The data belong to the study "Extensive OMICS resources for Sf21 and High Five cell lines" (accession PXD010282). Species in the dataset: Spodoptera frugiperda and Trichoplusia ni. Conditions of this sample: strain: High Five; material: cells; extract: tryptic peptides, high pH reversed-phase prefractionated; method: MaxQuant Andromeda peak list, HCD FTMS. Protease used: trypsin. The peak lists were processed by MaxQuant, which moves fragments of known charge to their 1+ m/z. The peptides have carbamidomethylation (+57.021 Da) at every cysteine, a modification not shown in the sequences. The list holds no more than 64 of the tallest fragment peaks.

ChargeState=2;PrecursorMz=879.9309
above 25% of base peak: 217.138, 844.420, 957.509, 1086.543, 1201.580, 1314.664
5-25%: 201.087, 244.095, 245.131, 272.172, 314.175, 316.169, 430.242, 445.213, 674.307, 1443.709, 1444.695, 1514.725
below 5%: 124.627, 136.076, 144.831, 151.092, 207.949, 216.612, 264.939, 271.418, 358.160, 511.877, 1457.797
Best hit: MLAELN(deam)ELGIEDASPR (confidence 99%)
Modifications: deamidation on N6
Error: -1.9 ppm
Share of listed intensity explained: 86%
Bond coverage: 10 of 15
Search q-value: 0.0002
Peak labels: 201.09 (internal AE) | 217.14 (a(2)+) | 245.13 (b(2)+) | 272.17 (y(2)+) | 316.17 (b(3)+) | 358.16 (internal ELN(deam)) | 430.24 (y(4)+) | 445.21 (b(4)+) | 674.31 (y(6)+) | 844.42 (y(8)+) | 957.51 (y(9)+) | 1086.54 (y(10)+) | 1201.58 (y(11)+) | 1314.66 (y(12)+) | 1443.71 (y(13)+) | 1514.73 (y(14)+)